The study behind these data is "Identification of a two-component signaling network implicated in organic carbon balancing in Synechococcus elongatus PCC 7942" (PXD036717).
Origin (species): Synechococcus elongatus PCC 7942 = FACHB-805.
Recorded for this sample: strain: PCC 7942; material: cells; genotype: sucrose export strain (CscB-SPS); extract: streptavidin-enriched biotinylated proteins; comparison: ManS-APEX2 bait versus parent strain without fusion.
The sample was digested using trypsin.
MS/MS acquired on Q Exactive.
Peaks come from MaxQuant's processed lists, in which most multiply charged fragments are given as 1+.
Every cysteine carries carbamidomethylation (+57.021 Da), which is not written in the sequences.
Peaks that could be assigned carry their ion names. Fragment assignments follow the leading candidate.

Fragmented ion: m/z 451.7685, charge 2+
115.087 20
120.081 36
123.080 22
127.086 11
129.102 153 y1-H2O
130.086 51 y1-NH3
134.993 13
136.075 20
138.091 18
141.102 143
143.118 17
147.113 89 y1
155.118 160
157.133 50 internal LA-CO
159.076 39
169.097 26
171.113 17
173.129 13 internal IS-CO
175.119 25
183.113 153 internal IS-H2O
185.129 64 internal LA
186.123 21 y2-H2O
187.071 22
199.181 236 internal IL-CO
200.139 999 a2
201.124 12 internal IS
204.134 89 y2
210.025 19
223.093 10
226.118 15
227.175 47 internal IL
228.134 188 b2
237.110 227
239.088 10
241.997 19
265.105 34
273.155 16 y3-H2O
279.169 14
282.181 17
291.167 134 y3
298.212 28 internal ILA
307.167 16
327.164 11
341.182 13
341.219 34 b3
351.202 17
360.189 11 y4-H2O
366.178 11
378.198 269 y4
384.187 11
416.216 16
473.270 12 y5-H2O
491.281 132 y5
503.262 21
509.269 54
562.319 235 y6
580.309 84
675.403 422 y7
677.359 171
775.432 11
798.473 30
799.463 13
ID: NILAISSGK (0.99)
Modifications: none | Elemental formula: C39H71N11O13 | Matched intensity: 71% | Cleavages seen: 7 of 8 | Source protein: Iron-sulfur cluster carrier protein (Synpcc7942_1105, Q31P84) | Organism: Synechococcus elongatus